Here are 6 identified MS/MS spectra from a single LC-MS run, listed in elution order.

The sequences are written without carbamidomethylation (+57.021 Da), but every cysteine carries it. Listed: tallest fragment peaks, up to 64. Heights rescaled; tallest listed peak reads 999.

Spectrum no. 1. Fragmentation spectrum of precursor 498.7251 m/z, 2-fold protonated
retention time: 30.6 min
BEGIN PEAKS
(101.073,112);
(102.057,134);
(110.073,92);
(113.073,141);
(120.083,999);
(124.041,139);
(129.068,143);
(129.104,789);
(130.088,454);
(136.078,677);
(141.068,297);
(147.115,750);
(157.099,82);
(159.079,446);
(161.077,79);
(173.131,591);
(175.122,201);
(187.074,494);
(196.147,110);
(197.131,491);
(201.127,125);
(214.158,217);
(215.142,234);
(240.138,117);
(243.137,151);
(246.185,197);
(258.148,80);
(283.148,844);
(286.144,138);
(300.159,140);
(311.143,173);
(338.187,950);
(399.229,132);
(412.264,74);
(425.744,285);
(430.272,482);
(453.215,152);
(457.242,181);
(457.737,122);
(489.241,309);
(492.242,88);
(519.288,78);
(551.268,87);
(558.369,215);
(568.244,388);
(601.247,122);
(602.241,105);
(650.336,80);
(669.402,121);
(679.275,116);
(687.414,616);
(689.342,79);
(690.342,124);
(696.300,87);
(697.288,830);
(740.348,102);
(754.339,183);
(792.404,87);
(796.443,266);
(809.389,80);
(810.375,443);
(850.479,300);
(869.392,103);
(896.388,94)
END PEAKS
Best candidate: GEIEDDYR (99%)
Peak assignments:
102.06: immonium E
136.08: immonium Y
159.08: a2
175.12: y1
187.07: b2
300.16: b3
338.19: y2
453.22: y3
568.24: y4
679.28: y5-H2O
697.29: y5
810.38: y6

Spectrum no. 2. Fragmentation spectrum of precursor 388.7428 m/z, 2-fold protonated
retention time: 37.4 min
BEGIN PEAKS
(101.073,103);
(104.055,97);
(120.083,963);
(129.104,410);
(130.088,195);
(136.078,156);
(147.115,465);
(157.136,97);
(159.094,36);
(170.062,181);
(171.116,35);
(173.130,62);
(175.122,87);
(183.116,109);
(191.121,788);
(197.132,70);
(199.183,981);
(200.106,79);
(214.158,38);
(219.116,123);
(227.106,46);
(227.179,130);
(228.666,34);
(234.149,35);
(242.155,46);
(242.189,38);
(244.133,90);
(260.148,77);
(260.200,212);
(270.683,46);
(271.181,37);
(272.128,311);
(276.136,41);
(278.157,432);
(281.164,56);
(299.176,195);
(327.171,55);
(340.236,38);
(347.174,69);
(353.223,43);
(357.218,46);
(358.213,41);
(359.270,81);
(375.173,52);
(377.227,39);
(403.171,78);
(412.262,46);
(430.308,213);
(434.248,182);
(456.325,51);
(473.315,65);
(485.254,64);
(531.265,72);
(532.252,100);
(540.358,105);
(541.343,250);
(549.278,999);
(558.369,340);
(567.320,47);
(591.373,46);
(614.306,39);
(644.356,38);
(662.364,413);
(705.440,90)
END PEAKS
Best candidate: AFQAVIK (99%)
Peak assignments:
101.07: immonium Q
120.08: immonium F
129.10: y1-H2O
130.09: y1-NH3
147.12: y1
191.12: a2
219.12: b2
242.19: y2-H2O
260.20: y2
299.18: internal QAV
347.17: b3
353.22: y6++
359.27: y3
412.26: internal QAVI
430.31: y4
541.34: y5-NH3
558.37: y5
705.44: y6

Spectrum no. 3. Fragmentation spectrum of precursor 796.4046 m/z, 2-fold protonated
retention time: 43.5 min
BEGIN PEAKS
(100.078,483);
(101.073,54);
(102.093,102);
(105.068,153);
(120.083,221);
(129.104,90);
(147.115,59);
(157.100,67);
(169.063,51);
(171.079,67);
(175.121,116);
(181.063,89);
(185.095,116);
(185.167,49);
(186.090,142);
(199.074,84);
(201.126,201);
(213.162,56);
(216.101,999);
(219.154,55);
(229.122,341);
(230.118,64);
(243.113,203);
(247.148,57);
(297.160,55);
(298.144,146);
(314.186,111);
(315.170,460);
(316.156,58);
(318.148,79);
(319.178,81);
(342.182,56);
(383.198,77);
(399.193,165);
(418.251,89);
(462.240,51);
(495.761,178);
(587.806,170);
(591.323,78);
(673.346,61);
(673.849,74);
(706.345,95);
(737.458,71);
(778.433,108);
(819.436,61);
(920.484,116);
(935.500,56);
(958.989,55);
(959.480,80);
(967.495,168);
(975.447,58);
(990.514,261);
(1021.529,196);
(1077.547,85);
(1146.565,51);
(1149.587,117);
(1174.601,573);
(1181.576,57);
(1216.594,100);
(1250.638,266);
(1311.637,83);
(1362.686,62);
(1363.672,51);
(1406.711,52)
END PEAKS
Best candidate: GQGVTQTTLDTTVDR (90%)
Peak assignments:
101.07: immonium Q
169.06: b2-NH3
175.12: y1
186.09: b2
243.11: b3
314.19: a4
342.18: b4
591.32: y5
706.35: y6
819.44: y7
920.48: y8
1021.53: y9
1149.59: y10
1250.64: y11

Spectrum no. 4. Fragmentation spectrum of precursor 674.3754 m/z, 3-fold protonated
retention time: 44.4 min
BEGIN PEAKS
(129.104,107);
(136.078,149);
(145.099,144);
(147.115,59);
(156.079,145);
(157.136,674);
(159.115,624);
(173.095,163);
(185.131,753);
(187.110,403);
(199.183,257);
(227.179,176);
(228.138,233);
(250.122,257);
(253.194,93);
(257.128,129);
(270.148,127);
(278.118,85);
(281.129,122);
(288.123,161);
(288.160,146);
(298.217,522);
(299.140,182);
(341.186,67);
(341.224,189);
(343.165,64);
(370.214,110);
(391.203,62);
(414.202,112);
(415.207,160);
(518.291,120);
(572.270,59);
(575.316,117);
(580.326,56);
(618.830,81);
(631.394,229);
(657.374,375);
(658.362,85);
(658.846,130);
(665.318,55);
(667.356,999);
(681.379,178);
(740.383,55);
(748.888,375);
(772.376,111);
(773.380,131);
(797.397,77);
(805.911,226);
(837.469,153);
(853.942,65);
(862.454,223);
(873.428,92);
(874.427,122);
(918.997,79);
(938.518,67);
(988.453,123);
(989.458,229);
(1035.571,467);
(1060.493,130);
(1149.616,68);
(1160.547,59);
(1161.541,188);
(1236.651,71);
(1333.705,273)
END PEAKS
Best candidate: AIILNYPSNPTGVTYNRK (99%)
Peak assignments:
129.10: y1-H2O
136.08: immonium Y
147.12: y1
157.14: a2
185.13: b2
199.18: internal II-CO
227.18: internal II
228.14: internal LN
250.12: internal NY-CO
278.12: internal NY
281.13: internal PSN-H2O
298.22: b3
299.14: internal PSN
341.22: internal ILN
391.20: internal LNY
518.29: y9++
575.32: y10++
580.33: y4
618.83: y11++
658.85: y12-NH3++
667.36: y12++
681.38: y5
748.89: y13++
797.40: y14-NH3++
805.91: y14++
837.47: y7
853.94: y15-NH3++
862.45: y15++
919.00: y16++
938.52: y8
1035.57: y9
1149.62: y10
1236.65: y11
1333.71: y12

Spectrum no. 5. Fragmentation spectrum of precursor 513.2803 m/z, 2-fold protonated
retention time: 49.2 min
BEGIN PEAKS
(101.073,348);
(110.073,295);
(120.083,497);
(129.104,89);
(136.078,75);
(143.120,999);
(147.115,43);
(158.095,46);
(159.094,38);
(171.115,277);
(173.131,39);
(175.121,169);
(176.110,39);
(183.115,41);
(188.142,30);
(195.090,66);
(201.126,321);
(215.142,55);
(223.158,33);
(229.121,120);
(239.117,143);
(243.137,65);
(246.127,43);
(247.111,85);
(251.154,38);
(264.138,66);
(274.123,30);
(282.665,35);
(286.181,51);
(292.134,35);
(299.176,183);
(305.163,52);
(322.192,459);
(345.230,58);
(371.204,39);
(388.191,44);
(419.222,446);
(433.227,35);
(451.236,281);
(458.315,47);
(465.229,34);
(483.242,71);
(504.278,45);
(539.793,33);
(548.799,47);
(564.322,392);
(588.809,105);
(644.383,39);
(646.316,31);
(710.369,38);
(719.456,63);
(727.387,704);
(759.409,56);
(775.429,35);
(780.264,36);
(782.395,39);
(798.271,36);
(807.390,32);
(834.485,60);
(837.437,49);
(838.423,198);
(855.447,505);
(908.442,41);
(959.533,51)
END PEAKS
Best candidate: GIQYLEFR (99%)
Peak assignments:
101.07: immonium Q
120.08: immonium F
136.08: immonium Y
143.12: a2
158.10: y1-NH3
171.12: b2
175.12: y1
215.14: internal LE-CO
243.14: internal LE
264.14: internal QY-CO
282.67: y4++
292.13: internal QY
299.18: b3
305.16: y2-NH3
322.19: y2
419.22: y6-H2O++
433.23: y3-H2O
451.24: y3
504.28: parent-H2O++
564.32: y4
727.39: y5
837.44: y6-H2O
838.42: y6-NH3
855.45: y6

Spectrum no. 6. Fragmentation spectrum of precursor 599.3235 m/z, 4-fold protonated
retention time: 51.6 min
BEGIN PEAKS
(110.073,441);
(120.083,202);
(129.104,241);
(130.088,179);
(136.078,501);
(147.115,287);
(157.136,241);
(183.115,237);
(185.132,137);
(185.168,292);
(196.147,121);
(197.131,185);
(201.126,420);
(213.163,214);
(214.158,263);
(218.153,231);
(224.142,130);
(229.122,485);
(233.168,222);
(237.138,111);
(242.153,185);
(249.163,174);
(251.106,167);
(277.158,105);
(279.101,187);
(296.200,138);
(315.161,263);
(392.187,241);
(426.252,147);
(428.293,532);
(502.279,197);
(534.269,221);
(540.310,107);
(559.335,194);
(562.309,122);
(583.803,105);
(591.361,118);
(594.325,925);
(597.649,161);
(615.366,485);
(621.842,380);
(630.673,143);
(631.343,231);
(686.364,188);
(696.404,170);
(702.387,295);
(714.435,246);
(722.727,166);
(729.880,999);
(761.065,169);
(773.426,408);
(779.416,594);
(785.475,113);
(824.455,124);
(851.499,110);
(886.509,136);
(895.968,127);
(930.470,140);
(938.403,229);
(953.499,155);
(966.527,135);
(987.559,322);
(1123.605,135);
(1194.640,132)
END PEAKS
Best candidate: IDYIVHQM[Oxidation]ALAGLEQHMPLAK (99%)
Peak assignments:
110.07: immonium H
129.10: y1-H2O
130.09: y1-NH3
136.08: immonium Y
147.12: y1
201.13: a2
218.15: y2
229.12: b2
242.15: internal LAG
392.19: b3
428.29: y4
559.34: y5
562.31: y10++
597.65: y16+++
630.67: y17+++
722.73: y19+++
761.07: y20+++
824.46: y7
895.97: y16++
953.50: y8
1123.61: y10
1194.64: y11

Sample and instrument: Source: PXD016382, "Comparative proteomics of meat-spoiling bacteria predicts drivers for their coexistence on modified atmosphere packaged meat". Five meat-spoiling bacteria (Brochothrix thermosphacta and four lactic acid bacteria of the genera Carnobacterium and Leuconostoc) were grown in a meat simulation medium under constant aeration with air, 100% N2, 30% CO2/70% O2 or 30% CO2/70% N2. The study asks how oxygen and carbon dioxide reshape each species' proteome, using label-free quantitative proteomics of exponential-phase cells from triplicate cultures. Recorded for this sample: material: bacterial cells; medium: meat simulation medium; time: exponential growth phase. Digestion protease: trypsin. Acquisition: HCD on Q Exactive HF-X.